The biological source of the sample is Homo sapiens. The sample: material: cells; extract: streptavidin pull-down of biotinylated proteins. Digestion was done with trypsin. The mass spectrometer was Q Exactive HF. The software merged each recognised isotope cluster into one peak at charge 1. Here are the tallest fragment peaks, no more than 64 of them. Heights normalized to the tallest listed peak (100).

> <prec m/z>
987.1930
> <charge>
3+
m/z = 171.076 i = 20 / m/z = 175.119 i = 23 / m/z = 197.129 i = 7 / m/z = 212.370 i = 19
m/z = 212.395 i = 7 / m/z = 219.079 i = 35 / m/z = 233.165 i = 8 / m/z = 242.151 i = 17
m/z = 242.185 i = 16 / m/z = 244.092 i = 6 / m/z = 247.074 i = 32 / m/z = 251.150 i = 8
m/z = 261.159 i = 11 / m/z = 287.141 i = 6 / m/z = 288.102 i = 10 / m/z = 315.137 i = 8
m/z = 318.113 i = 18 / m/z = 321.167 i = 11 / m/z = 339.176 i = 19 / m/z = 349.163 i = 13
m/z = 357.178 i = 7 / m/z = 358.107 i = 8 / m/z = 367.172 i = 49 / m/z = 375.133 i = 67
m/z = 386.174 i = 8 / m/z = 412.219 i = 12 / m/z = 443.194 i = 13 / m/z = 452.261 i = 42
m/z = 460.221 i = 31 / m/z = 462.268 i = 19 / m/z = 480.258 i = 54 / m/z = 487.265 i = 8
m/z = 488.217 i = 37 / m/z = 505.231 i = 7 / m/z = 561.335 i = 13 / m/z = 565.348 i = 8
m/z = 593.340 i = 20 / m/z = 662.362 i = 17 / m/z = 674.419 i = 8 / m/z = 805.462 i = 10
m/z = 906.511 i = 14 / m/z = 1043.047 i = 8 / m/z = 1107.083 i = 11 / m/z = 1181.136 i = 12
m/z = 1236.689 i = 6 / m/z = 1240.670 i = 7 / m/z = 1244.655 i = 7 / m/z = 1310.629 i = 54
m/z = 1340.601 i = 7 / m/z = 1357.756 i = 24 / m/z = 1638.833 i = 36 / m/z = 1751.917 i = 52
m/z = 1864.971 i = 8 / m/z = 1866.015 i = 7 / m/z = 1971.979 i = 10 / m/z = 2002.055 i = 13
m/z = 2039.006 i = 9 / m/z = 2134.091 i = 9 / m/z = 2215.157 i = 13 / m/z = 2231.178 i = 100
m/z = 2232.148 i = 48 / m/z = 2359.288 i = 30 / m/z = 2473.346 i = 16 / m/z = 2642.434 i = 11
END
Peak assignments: 175.12 [y1]; 242.15 [internal AGL]; 339.18 [a4]; 349.16 [b4-H2O]; 367.17 [b4]; 452.26 [a5]; 460.22 [internal CIKD]; 462.27 [y4]; 480.26 [b5]; 561.34 [y5]; 565.35 [a6]; 593.34 [b6]; 674.42 [y6]; 805.46 [y7]; 906.51 [y8]; 1240.67 [y23²⁺]; 1310.63 [b13-NH3]; 2134.09 [y20-NH3]
Best match: AGTHILCIKDM(ox)AGLLKPTACTMLVSSLR - high, 90%
Bonds covered: 9 of 27; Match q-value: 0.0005; Residues the ladder does not order: A1-H4, C7-C20, S25-L27